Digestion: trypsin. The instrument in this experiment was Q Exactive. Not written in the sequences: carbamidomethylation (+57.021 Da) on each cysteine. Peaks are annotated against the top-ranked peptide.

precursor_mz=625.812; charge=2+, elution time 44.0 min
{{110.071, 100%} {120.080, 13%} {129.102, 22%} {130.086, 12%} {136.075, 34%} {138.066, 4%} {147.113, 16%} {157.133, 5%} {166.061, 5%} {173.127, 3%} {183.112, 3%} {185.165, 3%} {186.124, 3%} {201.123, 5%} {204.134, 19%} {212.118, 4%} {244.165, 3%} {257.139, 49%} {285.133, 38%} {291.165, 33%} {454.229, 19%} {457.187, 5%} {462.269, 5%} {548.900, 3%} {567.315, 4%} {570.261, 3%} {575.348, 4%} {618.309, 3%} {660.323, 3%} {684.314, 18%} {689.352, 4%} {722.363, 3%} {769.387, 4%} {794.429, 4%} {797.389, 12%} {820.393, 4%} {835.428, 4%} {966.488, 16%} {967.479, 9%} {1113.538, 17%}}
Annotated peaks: y1 147.113, y2 204.134, y3 291.165, y4 454.229, y5 567.315, y7 794.429, y9 966.488, y10 1113.538, b2 285.133, b4 457.187, b5 570.261, b6 684.314, b7 797.389, y1-18 129.102, y1-17 130.086, y2-18 186.124, a2 257.139, immonium H 110.071, immonium F 120.080, immonium Y 136.075
Best match: HFGDLNLYSGK
Reliability: 99%
Mods: none
Formula: C57H83N15O17
Intensity explained: 84%
Cleavages seen: 9 of 10
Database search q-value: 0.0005
Precursor neutral mass: 1249.609 Da
Residues the ladder does not order: G3-D4